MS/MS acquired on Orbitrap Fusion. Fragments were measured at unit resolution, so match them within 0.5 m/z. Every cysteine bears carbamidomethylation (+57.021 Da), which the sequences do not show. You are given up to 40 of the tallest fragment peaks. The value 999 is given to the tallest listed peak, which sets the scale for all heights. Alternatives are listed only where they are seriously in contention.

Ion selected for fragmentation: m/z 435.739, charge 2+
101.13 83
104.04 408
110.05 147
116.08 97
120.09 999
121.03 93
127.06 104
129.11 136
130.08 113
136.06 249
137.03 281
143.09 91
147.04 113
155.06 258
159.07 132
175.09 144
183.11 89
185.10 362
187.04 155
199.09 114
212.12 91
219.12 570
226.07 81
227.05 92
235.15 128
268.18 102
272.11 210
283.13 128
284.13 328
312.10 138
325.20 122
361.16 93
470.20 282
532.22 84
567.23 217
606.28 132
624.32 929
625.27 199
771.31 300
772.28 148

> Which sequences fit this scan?
1) VFGPGVER(+10), probability 99%

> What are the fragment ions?
y1 (185.10), y4 (470.20), y5 (567.23), y5++ (284.13), y6 (624.32), y7 (771.31), y6-H2O (606.28), a2 (219.12), F immonium (120.09), y6 13C (625.27), y7 13C (772.28)